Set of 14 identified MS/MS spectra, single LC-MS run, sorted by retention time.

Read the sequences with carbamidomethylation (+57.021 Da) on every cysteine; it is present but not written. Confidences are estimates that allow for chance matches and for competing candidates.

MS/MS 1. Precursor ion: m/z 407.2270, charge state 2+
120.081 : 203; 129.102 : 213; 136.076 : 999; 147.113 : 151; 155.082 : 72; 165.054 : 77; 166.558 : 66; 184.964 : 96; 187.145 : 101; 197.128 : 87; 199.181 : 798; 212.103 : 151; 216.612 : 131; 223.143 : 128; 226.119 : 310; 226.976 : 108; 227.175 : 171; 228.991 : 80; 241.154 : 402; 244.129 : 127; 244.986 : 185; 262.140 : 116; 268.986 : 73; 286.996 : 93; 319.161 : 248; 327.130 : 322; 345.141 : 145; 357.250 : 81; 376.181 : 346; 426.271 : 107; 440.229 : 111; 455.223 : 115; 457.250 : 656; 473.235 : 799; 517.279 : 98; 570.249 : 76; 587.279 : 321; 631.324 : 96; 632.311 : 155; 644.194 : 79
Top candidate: LINPGGDK, very high
Elemental formula: C35H60N10O12
Precursor error: +0.3 ppm
Observed mass: 812.439 Da
Fragment annotation:
129.102 y1-H2O
147.113 y1
199.181 a2
212.103 PGG internal
227.175 b2
244.129 y2-H2O
262.140 y2
319.161 y3
327.130 PGGD internal
376.181 y4
455.223 y5-H2O
473.235 y5
570.249 y6-NH3
587.279 y6

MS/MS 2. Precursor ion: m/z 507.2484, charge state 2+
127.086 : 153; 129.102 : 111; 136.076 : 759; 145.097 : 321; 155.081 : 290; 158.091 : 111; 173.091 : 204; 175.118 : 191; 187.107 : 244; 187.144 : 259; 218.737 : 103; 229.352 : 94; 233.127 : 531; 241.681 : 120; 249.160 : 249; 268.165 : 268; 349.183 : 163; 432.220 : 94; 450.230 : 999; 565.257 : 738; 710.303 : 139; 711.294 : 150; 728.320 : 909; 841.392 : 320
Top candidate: ATLYDTSSR, very high
Elemental formula: C42H68N12O17
Precursor error: -0.3 ppm
Observed mass: 1012.482 Da
Fragment annotation:
136.076 immonium Y
145.097 a2
155.081 b2-H2O
158.091 y1-NH3
173.091 b2
175.118 y1
268.165 b3-H2O
349.183 y3
432.220 y4-H2O
450.230 y4
565.257 y5
710.303 y6-H2O
711.294 y6-NH3
728.320 y6

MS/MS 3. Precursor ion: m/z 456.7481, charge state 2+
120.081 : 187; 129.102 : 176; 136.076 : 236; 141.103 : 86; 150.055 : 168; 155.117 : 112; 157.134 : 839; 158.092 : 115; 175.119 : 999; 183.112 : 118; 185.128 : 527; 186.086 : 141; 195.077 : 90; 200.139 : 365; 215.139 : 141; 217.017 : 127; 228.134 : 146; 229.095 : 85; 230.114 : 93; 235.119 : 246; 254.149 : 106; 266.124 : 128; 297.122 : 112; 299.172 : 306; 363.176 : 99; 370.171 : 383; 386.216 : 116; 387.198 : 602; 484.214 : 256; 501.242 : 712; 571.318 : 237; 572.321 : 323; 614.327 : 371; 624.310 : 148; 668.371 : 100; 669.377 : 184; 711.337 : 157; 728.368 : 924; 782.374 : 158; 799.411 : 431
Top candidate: LANINPDR, very high
Elemental formula: C38H65N13O13
Precursor error: -0.9 ppm
Observed mass: 911.482 Da
Fragment annotation:
157.134 a2
158.092 y1-NH3
175.119 y1
185.128 b2
186.086 AN internal
200.139 NI-CO internal
228.134 NI internal
299.172 b3
370.171 y3-NH3
387.198 y3
484.214 y4-NH3
501.242 y4
614.327 y5
711.337 y6-NH3
728.368 y6
782.374 y7-NH3
799.411 y7

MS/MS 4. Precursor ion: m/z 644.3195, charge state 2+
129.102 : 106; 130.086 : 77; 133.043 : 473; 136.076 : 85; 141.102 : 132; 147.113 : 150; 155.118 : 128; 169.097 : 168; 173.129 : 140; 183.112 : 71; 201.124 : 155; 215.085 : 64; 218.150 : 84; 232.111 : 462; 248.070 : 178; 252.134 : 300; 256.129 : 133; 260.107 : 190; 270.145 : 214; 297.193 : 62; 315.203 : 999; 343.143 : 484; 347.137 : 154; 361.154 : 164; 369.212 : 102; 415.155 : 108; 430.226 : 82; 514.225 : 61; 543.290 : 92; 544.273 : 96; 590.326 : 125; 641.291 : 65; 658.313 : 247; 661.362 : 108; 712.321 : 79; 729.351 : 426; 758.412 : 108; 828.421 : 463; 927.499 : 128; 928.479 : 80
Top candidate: LSCVVANNDPAK, very high
Elemental formula: C53H90N16O19S
Precursor error: -3.4 ppm
Observed mass: 1286.624 Da
Fragment annotation:
129.102 y1-H2O
130.086 y1-NH3
133.043 immonium C(cam)
141.102 PA-CO internal
147.113 y1
169.097 PA internal
173.129 a2
183.112 b2-H2O
201.124 b2
218.150 y2
232.111 CV-CO internal
248.070 SC internal
260.107 CV internal
297.193 y3-H2O
315.203 y3
343.143 b3-H2O
347.137 SCV internal
361.154 b3
415.155 ANND internal
430.226 y4
544.273 y5
641.291 y6-NH3
658.313 y6
712.321 y7-NH3
729.351 y7
828.421 y8

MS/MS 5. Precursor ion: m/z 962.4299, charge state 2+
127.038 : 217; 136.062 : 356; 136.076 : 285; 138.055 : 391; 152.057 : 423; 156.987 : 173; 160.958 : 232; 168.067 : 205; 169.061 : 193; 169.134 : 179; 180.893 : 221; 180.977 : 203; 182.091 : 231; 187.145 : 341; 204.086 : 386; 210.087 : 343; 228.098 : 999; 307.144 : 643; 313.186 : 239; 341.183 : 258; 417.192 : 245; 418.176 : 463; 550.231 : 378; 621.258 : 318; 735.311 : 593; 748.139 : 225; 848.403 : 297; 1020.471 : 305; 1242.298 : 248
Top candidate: GSTIQEQCATLNADQCK, high
Elemental formula: C75H126N24O31S2
Precursor error: -0.5 ppm
Observed mass: 1922.845 Da
Fragment annotation:
228.098 b3-H2O
307.144 y2
341.183 b4-H2O
417.192 y3-H2O
418.176 y3-NH3
550.231 y4
621.258 y5
735.311 y6
848.403 y7
1020.471 y9

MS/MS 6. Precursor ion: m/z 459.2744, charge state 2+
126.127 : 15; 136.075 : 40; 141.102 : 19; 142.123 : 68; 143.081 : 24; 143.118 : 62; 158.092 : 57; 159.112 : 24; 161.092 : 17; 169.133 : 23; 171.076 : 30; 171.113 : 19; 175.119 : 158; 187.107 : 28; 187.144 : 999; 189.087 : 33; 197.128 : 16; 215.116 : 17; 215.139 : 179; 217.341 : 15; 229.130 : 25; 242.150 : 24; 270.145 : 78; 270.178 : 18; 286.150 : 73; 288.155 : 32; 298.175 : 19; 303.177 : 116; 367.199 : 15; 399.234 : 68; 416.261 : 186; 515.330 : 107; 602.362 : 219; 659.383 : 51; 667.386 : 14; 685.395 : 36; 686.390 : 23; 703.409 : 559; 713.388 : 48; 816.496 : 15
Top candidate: TLTSVLGAR, very high
Elemental formula: C39H72N12O13
Precursor error: +0.1 ppm
Observed mass: 916.534 Da
Fragment annotation:
143.118 LG-CO internal
158.092 y1-NH3
159.112 SV-CO internal
161.092 TS-CO internal
171.076 TS-H2O internal
171.113 LG internal
175.119 y1
187.107 SV internal
187.144 a2
189.087 TS internal
197.128 b2-H2O
215.139 b2
229.130 y2-NH3
242.150 LGA internal
270.145 TSV-H2O internal
286.150 y3-NH3
288.155 TSV internal
298.175 b3-H2O
303.177 y3
399.234 y4-NH3
416.261 y4
515.330 y5
602.362 y6
685.395 y7-H2O
686.390 y7-NH3
703.409 y7
816.496 y8

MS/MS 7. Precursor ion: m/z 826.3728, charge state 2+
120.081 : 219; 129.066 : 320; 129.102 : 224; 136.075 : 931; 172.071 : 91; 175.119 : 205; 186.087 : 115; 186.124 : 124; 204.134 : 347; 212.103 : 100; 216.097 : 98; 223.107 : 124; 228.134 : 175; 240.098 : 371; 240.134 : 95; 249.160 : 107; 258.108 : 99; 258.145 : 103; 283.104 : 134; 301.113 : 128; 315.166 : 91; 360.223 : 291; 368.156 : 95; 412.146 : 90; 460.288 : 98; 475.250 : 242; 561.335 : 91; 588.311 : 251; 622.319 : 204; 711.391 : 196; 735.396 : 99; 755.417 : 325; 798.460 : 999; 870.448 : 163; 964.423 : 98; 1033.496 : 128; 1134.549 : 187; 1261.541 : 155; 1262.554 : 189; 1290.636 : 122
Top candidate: EQQGDQACLFDGVGK, high
Elemental formula: C68H106N20O26S
Precursor error: +0.2 ppm
Observed mass: 1650.731 Da
Fragment annotation:
120.081 immonium F
129.102 y1-H2O
186.124 y2-H2O
204.134 y2
240.098 b2-H2O
258.108 b2
301.113 QGD internal
360.223 y4
368.156 b3-H2O
475.250 y5
622.319 y6
735.396 y7

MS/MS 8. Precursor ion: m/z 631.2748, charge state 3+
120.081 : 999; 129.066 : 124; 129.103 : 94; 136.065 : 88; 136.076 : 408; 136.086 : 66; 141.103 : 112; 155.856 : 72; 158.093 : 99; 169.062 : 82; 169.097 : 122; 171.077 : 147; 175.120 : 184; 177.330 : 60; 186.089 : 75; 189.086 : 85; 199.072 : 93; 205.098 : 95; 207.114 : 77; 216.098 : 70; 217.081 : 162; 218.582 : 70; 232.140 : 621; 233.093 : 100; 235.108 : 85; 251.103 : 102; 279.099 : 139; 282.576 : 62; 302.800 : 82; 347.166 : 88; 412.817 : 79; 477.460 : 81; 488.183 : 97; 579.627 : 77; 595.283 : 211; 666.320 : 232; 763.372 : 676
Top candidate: TDYDASGSFGQPATFDGR, high
Elemental formula: C81H114N22O31
Precursor error: +0.3 ppm
Observed mass: 1890.803 Da
Fragment annotation:
120.081 immonium F
136.076 immonium Y
141.103 PA-CO internal
158.093 y1-NH3
169.097 PA internal
175.120 y1
186.089 GQ internal
189.086 a2
199.072 b2-H2O
205.098 FG internal
207.114 SF-CO internal
216.098 ASG internal
217.081 b2
232.140 y2
235.108 SF internal
251.103 DY-CO internal
279.099 DY internal
347.166 y3
595.283 y5
666.320 y6
763.372 y7

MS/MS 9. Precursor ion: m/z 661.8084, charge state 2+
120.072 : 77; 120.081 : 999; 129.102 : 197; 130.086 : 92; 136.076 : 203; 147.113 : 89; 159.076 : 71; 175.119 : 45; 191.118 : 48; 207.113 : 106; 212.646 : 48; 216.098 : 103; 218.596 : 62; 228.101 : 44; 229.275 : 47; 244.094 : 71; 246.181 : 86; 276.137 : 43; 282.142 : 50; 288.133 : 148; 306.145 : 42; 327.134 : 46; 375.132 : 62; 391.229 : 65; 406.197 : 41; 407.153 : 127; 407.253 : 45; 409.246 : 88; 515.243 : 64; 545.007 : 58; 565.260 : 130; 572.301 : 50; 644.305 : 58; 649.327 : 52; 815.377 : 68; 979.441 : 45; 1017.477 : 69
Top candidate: ASFAMNEYYVK, very high
Elemental formula: C61H87N13O18S
Precursor error: +0.7 ppm
Observed mass: 1321.602 Da
Fragment annotation:
120.081 immonium F
129.102 y1-H2O
130.086 y1-NH3
136.076 immonium Y
147.113 y1
159.076 b2
216.098 NE-CO internal
244.094 NE internal
246.181 y2
288.133 b3-H2O
306.145 b3
327.134 YY internal
375.132 MNE internal
407.153 NEY internal
409.246 y3
572.301 y4
815.377 y6
1017.477 y8

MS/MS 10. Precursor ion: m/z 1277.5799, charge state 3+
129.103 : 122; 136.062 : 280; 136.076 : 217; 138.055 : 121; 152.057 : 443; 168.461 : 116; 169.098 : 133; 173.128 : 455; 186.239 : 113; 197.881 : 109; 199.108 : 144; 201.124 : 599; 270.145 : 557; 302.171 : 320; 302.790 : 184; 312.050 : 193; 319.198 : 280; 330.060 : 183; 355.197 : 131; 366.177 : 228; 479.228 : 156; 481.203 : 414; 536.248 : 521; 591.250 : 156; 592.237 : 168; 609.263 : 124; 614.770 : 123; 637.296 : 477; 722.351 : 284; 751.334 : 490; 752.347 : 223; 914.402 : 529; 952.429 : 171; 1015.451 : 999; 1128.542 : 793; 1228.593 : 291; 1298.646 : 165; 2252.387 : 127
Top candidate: TVTPAPGPNDQITENYSGSGCGGTGNAVITYNTGCTAK, high
Elemental formula: C158H248N46O61S2
Precursor error: +0.5 ppm
Observed mass: 3829.718 Da
Fragment annotation:
129.103 y1-H2O
136.076 immonium Y
169.098 PA internal
173.128 a2
199.108 TP internal
201.124 b2
270.145 TPA internal
302.171 b3
319.198 y3
366.177 PGPN internal
479.228 y4
481.203 PGPND internal
536.248 y5
609.263 PGPNDQ internal
637.296 y6
751.334 y7
914.402 y8
1015.451 y9
1128.542 y10
1298.646 y12

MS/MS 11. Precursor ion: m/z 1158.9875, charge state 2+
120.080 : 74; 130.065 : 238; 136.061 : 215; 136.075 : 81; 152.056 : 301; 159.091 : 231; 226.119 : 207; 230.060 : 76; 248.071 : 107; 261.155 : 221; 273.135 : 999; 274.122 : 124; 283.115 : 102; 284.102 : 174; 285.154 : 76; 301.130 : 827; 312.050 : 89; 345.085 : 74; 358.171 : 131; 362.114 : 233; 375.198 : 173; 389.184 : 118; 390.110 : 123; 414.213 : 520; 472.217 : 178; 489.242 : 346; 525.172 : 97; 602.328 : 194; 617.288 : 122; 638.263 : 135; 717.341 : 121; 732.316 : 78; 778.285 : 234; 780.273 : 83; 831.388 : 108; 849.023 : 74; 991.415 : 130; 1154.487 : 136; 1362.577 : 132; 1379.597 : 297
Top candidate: NWICSNYPQYCNDINNGGK, very high
Elemental formula: C98H141N29O33S2
Precursor error: -3.6 ppm
Observed mass: 2315.960 Da
Fragment annotation:
136.075 immonium Y
159.091 immonium W
226.119 PQ internal
230.060 CS-H2O internal
248.071 CS internal
261.155 y3
273.135 a2
274.122 IC internal
283.115 b2-H2O
284.102 b2-NH3
301.130 b2
358.171 y4-NH3
362.114 CSN internal
375.198 y4
389.184 YPQ internal
390.110 CND internal
414.213 b3
472.217 y5-NH3
489.242 y5
525.172 CSNY internal
602.328 y6
717.341 y7
778.285 PQYCND internal
831.388 y8
991.415 y9
1154.487 y10
1362.577 y12-NH3
1379.597 y12

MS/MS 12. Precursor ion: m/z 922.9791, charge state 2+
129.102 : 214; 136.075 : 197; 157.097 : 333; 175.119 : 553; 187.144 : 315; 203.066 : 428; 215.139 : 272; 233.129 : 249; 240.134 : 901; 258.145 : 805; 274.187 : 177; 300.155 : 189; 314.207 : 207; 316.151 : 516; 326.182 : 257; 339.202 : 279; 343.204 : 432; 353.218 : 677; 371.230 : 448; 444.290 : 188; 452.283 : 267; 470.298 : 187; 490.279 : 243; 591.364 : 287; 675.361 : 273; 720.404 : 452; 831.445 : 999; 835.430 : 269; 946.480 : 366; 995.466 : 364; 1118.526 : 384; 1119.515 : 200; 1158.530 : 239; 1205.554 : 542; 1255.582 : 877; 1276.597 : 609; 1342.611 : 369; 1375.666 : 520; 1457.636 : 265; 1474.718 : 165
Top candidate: GVTIVVASGDDGVANFPAR, very high
Elemental formula: C80H129N23O27
Precursor error: +0.4 ppm
Observed mass: 1843.944 Da
Fragment annotation:
129.102 a2
157.097 b2
175.119 y1
187.144 TI-CO internal
215.139 TI internal
240.134 b3-H2O
258.145 b3
314.207 VTI internal
326.182 y3-NH3
343.204 y3
353.218 b4-H2O
371.230 b4
452.283 b5-H2O
470.298 b5
490.279 y4
675.361 y6
831.445 y8
946.480 y9
1118.526 y11
1205.554 y12
1276.597 y13
1375.666 y14
1474.718 y15
Probably co-isolated: SDIADSPYCDEFAVVR (2+), giving b2 203.066, y2 274.187, b3 316.151, y5 591.364, y6 720.404, y7 835.430, y8 995.466, y9 1158.530, y10 1255.582, y11 1342.611, y12 1457.636

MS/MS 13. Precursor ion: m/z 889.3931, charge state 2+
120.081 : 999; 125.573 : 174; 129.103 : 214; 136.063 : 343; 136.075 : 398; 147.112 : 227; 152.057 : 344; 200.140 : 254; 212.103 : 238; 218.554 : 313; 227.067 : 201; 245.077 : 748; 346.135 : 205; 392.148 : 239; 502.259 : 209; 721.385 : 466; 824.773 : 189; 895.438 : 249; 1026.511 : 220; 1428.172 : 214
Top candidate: EDFMTQMSSPNSYLK, high
Elemental formula: C76H116N18O27S2
Precursor error: +1.0 ppm
Observed mass: 1776.772 Da
Fragment annotation:
120.081 immonium F
129.103 y1-H2O
136.075 immonium Y
147.112 y1
212.103 PN internal
227.067 b2-H2O
245.077 b2
392.148 b3
721.385 y6
895.438 y8
1026.511 y9

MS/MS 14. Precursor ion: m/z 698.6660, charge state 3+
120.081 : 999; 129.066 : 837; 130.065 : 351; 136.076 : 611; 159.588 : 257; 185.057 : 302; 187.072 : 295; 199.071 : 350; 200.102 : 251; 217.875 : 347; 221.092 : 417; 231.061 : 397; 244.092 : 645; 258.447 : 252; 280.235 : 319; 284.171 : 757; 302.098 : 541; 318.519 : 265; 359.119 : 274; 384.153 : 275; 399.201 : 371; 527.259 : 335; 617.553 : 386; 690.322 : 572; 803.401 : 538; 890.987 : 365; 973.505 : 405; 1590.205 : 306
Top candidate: GADDAGAVESTFGIIYQDHK, high
Elemental formula: C91H136N24O33
Precursor error: +2.9 ppm
Observed mass: 2092.976 Da
Fragment annotation:
120.081 immonium F
129.066 b2
136.076 immonium Y
187.072 AD internal
200.102 y3 2+
231.061 DD internal
244.092 b3
284.171 y2
302.098 ADD internal
359.119 b4
399.201 y3
527.259 y4
690.322 y5
803.401 y6
973.505 y8

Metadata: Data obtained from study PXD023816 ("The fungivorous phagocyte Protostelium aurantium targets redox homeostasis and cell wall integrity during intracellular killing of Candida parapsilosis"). The study covers Lodderomyces parapsilosis and Planoprotostelium fungivorum. Sample conditions: material: amoeba trophozoite cytoplasmic granules; medium: 2 mM phosphate buffer with Candida parapsilosis as food; extract: 2% acetic acid extract of membrane pellet, 10 kDa concentrated. The peptides result from digestion with trypsin. What were the spectra measured on? Q Exactive HF.